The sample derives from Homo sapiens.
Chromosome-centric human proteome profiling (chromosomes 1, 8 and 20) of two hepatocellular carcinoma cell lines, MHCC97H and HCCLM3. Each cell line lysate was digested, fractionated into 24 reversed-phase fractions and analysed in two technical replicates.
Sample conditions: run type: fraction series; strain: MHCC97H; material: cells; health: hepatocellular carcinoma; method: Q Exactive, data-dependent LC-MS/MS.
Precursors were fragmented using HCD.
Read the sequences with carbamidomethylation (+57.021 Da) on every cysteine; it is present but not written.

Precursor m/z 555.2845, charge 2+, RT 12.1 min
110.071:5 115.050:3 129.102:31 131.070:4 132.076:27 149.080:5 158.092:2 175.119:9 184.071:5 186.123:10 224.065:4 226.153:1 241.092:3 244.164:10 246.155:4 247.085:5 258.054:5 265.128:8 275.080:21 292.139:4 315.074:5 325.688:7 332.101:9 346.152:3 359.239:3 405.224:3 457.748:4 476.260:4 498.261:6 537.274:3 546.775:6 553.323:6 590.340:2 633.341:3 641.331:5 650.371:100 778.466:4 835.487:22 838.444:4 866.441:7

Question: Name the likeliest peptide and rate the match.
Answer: NCGKPGHLAR, probability 99%

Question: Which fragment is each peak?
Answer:
175.119,y_1
246.155,y_2
359.239,y_3
553.323,y_5
650.371,y_6
325.688,y_6 2+
778.466,y_7
835.487,y_8
498.261,y_9 2+
275.080,b_2
332.101,b_3
158.092,y_1-NH3
633.341,y_6-NH3
258.054,b_2-NH3
315.074,b_3-NH3
247.085,a_2
546.775,prec-NH3 2+
186.123,internal GK
226.153,internal KP
292.139,internal PGH
346.152,internal CGK
405.224,internal PGHL
476.260,internal PGHLA
110.071,H immonium

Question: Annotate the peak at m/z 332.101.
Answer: m/z 332.101 corresponds to b_3, i.e. the first 3 residues (NCG), charge 1+.

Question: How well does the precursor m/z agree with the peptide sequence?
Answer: The calculated m/z is 555.2853, so the error is -1.4 ppm.